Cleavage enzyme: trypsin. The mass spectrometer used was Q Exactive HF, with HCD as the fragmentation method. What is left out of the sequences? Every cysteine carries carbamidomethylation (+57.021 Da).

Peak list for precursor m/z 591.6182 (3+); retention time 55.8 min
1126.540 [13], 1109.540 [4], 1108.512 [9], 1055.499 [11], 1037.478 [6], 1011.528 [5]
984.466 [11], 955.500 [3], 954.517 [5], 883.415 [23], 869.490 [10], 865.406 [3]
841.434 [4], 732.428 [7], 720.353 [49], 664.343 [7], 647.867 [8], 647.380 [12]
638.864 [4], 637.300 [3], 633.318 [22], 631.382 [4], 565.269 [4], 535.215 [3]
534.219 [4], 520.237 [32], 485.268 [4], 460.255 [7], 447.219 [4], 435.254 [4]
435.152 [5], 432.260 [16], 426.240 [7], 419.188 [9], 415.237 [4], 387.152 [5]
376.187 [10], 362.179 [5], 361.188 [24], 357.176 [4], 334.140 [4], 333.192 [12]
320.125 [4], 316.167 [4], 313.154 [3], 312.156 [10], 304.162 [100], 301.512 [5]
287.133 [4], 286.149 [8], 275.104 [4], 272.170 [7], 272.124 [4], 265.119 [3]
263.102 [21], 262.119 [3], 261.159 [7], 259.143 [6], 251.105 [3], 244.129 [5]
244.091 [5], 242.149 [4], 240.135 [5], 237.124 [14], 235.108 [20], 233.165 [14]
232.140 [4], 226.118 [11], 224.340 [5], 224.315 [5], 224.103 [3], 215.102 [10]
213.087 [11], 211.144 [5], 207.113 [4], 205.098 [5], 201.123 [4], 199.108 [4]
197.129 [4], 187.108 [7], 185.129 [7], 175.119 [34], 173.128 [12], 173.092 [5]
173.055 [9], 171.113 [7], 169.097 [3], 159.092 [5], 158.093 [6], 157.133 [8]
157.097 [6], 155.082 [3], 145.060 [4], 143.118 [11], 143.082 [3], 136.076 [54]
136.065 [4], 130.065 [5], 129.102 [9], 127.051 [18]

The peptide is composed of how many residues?
It contains 16 residues.

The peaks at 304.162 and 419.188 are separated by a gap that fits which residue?
Taking the difference yields 115.026, in agreement with aspartate (D), residue mass 115.027.

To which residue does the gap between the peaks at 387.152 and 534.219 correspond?
The gap amounts to 147.067; the matching residue is phenylalanine (F) at residue mass 147.068.

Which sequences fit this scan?
#1 GDVDFIAATYSITDER, confident

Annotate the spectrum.
136.076 imm(Y) | 143.082 AA internal | 145.060 a2 | 155.082 AT-H2O internal | 157.133 IA-CO internal | 158.093 y1-NH3 | 173.055 b2 | 173.092 AT internal | 173.128 SI-CO internal | 175.119 y1 | 185.129 IA internal | 187.108 DV-CO internal | 201.123 SI internal | 215.102 DV internal | 233.165 FI-CO internal | 235.108 DF-CO internal | 237.124 TY-CO internal | 244.129 a3 | 251.105 YS internal | 261.159 FI internal | 263.102 DF internal | 265.119 TY internal | 272.124 b3 | 286.149 y2-H2O | 287.133 y2-NH3 | 304.162 y2 | 376.187 DFI internal | 387.152 b4 | 419.188 y3 | 520.237 y4 | 534.219 b5 | 633.318 y5 | 720.353 y6 | 865.406 y7-H2O | 883.415 y7 | 984.466 y8 | 1055.499 y9 | 1126.540 y10

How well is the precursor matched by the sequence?
The error is +3.6 ppm, given a calculated m/z of 591.6161.

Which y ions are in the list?
y1, y2, y3, y4, y5, y6, y7, y8, y9 and y10.

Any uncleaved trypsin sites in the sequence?
The peptide contains none.